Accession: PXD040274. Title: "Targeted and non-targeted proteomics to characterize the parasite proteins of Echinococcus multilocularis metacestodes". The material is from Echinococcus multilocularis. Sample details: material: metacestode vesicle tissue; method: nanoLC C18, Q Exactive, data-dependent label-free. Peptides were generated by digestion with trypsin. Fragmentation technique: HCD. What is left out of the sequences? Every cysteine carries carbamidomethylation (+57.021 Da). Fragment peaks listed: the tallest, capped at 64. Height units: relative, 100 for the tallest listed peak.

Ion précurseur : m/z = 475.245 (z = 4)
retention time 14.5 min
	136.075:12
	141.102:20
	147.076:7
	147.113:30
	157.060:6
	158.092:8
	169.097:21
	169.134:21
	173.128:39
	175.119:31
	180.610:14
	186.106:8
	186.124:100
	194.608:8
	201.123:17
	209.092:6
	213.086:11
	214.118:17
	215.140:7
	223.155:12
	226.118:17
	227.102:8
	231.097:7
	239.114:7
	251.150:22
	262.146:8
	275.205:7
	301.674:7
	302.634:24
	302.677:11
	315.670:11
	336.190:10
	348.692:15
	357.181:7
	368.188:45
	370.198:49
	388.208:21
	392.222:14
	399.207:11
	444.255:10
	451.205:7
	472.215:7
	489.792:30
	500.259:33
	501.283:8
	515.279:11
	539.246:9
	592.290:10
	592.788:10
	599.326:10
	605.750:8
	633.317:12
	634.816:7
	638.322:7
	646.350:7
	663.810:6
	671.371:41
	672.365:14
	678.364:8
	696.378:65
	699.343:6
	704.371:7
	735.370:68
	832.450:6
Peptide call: HIHLETNDNKPVTHSR, 0.99
PTMs: none | Chemical formula: C80H128N28O26 | Calculated mass: 1896.9555 Da | Protein: Yth domain family protein 2 (EmuJ_001051000, A0A068YDE4)
Peak identities: y1 (175.119), y2 (262.146), y3 (399.207), y4 (500.259), y5 (599.326), y6 (696.378), y6++ (348.692), y11++ (634.816), y12++ (699.343), b2 (251.150), b3 (388.208), b3++ (194.608), b5++ (315.670), y1-NH3 (158.092), y6-H2O (678.364), b3-H2O (370.198), b8-NH3++ (472.215), b10-H2O++ (592.788), a2 (223.155)